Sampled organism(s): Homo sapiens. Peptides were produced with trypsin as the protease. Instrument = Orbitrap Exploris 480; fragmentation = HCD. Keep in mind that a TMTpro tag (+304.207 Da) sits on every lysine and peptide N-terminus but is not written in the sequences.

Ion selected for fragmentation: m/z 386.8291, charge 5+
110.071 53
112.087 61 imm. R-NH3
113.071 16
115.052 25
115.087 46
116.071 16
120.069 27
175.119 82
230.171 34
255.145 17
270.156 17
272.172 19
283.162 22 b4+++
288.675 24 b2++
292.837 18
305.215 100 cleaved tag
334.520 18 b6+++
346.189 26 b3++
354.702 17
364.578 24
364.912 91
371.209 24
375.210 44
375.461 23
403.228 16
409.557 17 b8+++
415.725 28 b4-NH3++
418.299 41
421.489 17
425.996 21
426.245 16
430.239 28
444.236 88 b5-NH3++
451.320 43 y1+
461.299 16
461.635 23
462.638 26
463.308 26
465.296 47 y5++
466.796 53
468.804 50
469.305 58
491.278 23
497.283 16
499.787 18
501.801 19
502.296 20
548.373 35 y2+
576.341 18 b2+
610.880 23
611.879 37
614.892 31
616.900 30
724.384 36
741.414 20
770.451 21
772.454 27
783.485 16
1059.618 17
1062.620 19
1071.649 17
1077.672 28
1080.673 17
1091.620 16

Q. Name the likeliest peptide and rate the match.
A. RDDRGPPQRPK (prob. 99%)

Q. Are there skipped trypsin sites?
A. Yes, 2; the enzyme did not cut after R1 and R4.

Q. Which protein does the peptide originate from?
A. Eukaryotic translation initiation factor 4B (EIF4B, P23588), residues 323 to 333.

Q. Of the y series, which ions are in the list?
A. y1, y2 and y5.

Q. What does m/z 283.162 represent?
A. The annotation at m/z 283.162 is b4+++, which stands for the first 4 residues (RDDR), charge 3+.